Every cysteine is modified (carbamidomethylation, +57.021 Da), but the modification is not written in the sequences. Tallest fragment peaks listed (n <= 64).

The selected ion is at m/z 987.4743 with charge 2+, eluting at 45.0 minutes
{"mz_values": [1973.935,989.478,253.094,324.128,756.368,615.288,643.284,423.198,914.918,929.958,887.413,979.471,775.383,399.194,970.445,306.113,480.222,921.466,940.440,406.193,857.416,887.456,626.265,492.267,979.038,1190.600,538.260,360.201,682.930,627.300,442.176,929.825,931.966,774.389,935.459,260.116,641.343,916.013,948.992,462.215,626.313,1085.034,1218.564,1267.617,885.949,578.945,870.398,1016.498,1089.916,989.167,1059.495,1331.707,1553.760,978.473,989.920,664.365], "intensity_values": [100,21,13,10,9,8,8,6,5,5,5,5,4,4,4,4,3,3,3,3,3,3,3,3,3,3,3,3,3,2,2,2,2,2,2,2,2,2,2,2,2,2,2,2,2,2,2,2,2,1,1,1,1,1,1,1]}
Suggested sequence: DHAVGYLMAELFEVHDK
Confidence: very high
Modifications: none
Chemical formula: C89H132N22O27S
Theoretical neutral mass: 1972.9353 Da
Error: -0.6 ppm
From protein: protein O-GlcNAc transferase (CCNA_01164, A0A0H3C799)
Taxon: Caulobacter vibrioides
Observed mass: 1972.934 Da
Peak annotations: y(3) = 399.194, y(5) = 627.300, y(6) = 774.389, y(7) = 887.456, y(8) = 1016.498, y(10) = 1218.564, y(16)++ = 929.958, b(2) = 253.094, b(3) = 324.128, b(4) = 423.198, b(5) = 480.222, b(6) = 643.284, b(7) = 756.368, b(8) = 887.413, y(16)-NH3++ = 921.466, b(5)-H2O = 462.215, b(9)-H2O = 940.440, a(6) = 615.288, p-H2O++ = 978.473, p = 1973.935

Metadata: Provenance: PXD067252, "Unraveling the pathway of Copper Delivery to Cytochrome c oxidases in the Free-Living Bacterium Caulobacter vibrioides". The specimen is from Caulobacter vibrioides NA1000. Conditions of this sample: strain: NA1000; material: whole cells. The sample was digested using trypsin. Instrument: timsTOF Pro.